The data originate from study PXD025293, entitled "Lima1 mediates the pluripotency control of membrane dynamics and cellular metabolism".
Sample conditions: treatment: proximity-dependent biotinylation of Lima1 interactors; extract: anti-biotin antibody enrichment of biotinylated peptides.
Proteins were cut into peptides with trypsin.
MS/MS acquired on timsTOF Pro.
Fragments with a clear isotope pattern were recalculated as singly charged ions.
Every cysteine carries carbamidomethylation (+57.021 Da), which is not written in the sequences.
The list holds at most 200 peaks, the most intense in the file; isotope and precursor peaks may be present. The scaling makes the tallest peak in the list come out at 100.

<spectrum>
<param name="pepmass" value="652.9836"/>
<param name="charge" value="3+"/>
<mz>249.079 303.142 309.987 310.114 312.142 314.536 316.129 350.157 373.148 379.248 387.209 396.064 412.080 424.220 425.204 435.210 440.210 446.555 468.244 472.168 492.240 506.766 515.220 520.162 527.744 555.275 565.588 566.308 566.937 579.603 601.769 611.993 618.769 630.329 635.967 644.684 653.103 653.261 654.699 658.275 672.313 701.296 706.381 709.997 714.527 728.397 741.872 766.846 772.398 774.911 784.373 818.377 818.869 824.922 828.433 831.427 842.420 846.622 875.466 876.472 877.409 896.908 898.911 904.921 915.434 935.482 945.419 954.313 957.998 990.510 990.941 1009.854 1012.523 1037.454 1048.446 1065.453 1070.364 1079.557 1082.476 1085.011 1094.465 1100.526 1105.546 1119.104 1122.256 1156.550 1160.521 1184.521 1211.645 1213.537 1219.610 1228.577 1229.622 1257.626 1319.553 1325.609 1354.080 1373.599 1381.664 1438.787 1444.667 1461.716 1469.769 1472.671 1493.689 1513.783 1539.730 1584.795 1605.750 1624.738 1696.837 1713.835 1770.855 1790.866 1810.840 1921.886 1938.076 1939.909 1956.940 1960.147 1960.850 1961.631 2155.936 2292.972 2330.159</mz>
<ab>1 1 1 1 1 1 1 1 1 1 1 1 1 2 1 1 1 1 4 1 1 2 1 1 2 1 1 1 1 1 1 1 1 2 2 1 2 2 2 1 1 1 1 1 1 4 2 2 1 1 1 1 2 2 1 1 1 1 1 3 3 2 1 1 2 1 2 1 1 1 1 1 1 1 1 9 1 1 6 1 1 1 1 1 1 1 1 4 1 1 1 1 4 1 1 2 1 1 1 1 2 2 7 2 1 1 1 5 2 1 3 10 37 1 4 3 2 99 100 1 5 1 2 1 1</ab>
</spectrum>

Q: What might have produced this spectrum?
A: WGEDGRPFHFLFYTGK, 0.99

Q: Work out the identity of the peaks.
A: b3+ = 373.148, int. LFY = 424.220, y4+ = 468.244, y8++ = 506.766, b6+ = 701.296, y6+ = 728.397, b13-NH3++ = 818.377, y7+ = 875.466, b14++ = 877.409, b15-H2O++ = 896.908, b8+ = 945.419, y8+ = 1012.523, b9-NH3+ = 1065.453, b9+ = 1082.476, b11-NH3+ = 1325.609, y12+ = 1469.769, b12-NH3+ = 1472.671, y13+ = 1584.795, y14+ = 1713.835, y15+ = 1770.855, b15+ = 1810.840, prec+ = 1956.940

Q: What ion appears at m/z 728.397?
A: You are looking at y6+ at m/z 728.397, which corresponds to the last 6 residues (LFYTGK), charge 1+.

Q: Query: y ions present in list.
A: y4, y6, y7, y8, y12, y13, y14 and y15.